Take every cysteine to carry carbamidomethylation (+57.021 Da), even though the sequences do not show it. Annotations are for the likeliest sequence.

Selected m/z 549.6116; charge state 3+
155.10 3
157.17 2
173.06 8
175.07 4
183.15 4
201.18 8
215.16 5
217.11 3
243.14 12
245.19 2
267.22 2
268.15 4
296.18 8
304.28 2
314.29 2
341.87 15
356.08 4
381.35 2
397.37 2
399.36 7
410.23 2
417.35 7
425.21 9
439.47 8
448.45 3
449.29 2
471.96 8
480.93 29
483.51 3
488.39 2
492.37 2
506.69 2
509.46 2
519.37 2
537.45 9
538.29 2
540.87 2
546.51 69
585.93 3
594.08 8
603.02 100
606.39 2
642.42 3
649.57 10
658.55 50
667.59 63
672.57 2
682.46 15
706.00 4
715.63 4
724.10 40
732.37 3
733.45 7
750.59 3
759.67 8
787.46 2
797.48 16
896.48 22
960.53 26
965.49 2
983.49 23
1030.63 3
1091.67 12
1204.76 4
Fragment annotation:
ion	m/z
y1	175.07
y2	304.28
y3	417.35
y5	682.46
y5²⁺	341.87
y6	797.48
y7	960.53
y7²⁺	480.93
y8	1091.67
y8²⁺	546.51
y9	1204.76
y9²⁺	603.02
y10²⁺	667.59
y11²⁺	724.10
y12²⁺	759.67
b2	201.18
b3	314.29
b8	965.49
b8²⁺	483.51
y7-H2O²⁺	471.96
y8-H2O²⁺	537.45
y9-H2O²⁺	594.08
y10-H2O²⁺	658.55
y12-H2O²⁺	750.59
b2-H2O	183.15
b3-H2O	296.18
b4-H2O	425.21
a2	173.06
ID: EALELMYDHKIER (prob. 0.99)
PTMs: none
Molecular formula: C72H115N19O23S
Theoretical neutral mass: 1645.8134 Da
Precursor mass error: -0.3 ppm
Bonds covered: 11 of 12
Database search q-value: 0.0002
Observed mass: 1645.813 Da

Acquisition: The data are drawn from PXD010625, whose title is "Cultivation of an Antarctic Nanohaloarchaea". The sample: run type: fraction series; organism: Candidatus Nanohaloarchaeum antarcticus with Halorubrum lacusprofundi (enrichment co-culture); material: cells (whole cell protein extract); extract: SDS-PAGE gel slice, in-gel trypsin digest; fraction: gel slice 52-95 kDa. The sample was digested using trypsin. Instrument used: Orbitrap Fusion Lumos. Low-resolution MS/MS; allow 0.5 m/z on fragment masses.